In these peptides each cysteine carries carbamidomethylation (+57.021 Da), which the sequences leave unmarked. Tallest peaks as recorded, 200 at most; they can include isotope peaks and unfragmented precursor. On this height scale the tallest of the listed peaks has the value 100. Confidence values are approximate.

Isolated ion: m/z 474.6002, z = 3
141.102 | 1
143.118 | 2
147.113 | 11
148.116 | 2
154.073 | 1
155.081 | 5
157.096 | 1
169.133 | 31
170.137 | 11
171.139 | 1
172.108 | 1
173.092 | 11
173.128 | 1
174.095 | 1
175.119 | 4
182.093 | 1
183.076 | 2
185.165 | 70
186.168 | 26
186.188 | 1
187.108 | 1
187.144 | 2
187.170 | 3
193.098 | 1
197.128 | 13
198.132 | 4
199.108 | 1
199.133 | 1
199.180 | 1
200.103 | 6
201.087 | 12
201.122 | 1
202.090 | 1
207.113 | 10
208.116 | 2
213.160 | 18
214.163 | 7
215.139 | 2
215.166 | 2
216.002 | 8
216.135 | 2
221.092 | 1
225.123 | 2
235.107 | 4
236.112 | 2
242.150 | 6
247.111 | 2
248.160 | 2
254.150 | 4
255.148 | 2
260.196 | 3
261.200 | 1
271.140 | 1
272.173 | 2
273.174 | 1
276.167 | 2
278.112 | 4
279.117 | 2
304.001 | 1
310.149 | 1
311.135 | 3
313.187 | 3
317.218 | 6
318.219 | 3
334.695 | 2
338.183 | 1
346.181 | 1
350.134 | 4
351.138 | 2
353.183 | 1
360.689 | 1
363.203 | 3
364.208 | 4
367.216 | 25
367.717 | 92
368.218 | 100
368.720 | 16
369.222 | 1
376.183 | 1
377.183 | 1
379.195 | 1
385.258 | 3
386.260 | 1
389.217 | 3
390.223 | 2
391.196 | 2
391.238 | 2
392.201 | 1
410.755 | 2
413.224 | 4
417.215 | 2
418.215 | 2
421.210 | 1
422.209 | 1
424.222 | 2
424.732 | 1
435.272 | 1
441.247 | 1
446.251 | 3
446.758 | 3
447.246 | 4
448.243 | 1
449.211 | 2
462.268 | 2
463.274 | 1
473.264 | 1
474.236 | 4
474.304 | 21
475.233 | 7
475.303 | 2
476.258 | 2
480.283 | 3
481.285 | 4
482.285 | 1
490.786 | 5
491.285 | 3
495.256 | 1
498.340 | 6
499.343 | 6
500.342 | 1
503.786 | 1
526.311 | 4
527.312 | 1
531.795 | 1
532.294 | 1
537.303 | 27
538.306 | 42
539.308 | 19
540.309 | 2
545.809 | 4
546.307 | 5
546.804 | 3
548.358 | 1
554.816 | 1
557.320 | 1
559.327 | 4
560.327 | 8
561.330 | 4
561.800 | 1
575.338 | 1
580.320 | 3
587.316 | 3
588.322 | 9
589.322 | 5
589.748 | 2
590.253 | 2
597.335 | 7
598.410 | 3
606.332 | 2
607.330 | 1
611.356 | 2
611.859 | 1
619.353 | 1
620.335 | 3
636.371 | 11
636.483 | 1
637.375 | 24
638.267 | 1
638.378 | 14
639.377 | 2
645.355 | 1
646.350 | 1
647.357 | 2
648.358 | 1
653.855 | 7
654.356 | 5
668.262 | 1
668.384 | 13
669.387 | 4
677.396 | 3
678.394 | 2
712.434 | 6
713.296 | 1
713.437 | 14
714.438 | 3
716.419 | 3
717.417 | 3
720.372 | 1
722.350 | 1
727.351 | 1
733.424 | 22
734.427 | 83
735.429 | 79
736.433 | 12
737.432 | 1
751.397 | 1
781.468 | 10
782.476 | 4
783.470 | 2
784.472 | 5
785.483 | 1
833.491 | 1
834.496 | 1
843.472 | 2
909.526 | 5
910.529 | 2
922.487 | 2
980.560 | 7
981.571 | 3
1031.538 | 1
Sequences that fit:
* AELQAQLAALHTR (90%)
PTMs: none
Monoisotopic mass: 1420.7787 Da
Cleavages seen: 10 of 12
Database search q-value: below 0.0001
Precursor neutral mass: 1420.779 Da
Order not fixed by the main ion series: A1-E2
Annotated peaks:
| m/z | ion |
|---|---|
| 173.09 | a2 |
| 174.10 | a2 M+1 |
| 175.12 | y1 |
| 183.08 | b2-H2O |
| 201.09 | b2 |
| 202.09 | b2 M+1 |
| 255.15 | y4-NH3^2 |
| 276.17 | y2 |
| 334.70 | y6^2 |
| 391.24 | y7^2 |
| 413.22 | y3 |
| 424.22 | b4-H2O |
| 490.79 | y9^2 |
| 491.29 | y9^2 M+1 |
| 495.26 | b5-H2O |
| 526.31 | y4 |
| 527.31 | y4 M+1 |
| 545.81 | y10-H2O^2 |
| 546.31 | y10-NH3^2 |
| 546.80 | y10-NH3^2 M+1 |
| 554.82 | y10^2 |
| 580.32 | y5-NH3 |
| 611.36 | y11^2 |
| 611.86 | y11^2 M+1 |
| 668.38 | y6 |
| 669.39 | y6 M+1 |
| 781.47 | y7 |
| 782.48 | y7 M+1 |
| 909.53 | y8 |
| 910.53 | y8 M+1 |
| 980.56 | y9 |
| 981.57 | y9 M+1 |
Apparently also in the isolation window: LVPVGYGIK [z=2] - y1 147.11, b2 213.16, y2 260.20, y3 317.22, y4 480.28, y5 537.30, y6 636.37, y7 733.42

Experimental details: The specimen is from Bos taurus. Experimental condition: material: testes parenchyma. Proteins were digested with trypsin. The peptide ions were fragmented by HCD; the mass spectrometer was Q Exactive.